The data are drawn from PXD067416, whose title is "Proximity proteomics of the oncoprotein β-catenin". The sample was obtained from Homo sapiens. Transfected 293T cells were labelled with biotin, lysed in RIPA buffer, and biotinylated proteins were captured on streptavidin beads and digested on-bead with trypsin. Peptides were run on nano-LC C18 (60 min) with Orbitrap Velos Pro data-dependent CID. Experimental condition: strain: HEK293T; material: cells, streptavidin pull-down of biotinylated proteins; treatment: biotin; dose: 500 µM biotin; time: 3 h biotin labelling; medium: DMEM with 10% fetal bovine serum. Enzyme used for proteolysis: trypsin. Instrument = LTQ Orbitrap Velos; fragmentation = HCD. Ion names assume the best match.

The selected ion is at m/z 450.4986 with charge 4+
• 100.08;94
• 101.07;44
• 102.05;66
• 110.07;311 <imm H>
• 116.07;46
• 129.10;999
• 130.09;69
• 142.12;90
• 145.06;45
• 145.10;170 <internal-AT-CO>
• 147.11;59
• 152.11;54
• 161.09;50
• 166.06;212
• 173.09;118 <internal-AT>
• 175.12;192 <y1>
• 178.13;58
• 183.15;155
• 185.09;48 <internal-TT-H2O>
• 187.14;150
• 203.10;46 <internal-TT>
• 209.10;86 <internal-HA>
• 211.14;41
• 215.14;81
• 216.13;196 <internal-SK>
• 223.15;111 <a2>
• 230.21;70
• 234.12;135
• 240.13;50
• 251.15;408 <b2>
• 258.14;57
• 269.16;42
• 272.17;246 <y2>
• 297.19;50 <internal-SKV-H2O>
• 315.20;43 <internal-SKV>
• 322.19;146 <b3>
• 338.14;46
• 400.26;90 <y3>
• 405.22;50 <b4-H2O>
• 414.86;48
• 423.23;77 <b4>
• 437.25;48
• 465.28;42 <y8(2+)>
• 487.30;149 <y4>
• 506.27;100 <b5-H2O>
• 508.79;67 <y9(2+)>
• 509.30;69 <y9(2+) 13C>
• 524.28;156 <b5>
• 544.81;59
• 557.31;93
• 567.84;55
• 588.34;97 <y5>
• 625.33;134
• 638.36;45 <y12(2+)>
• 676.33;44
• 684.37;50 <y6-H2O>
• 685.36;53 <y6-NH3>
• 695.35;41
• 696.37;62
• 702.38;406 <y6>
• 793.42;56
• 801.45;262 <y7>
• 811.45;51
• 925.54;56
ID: LHATTSTASKVNTSKPR
Assignment confidence: 0.99
Modified residues: none | Mass error: -2.5 ppm | Intensity explained: 53% | Cleavages seen: 13 of 16 | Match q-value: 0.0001 | Protein: Zinc finger protein 280C (ZNF280C, Q8ND82) | Protein positions: 565-581 | Taxon: Homo sapiens | Precursor neutral mass: 1797.965 Da | Order taken from the database: L1-H2, S6-A8
Likely also present: SGQRKPATSYVR/3 at m/z 450.58, with 145.06 is b2 | 437.25 is y3 | 557.31 is b5 | 625.33 is y5 | 696.37 is y6 | 793.42 is y7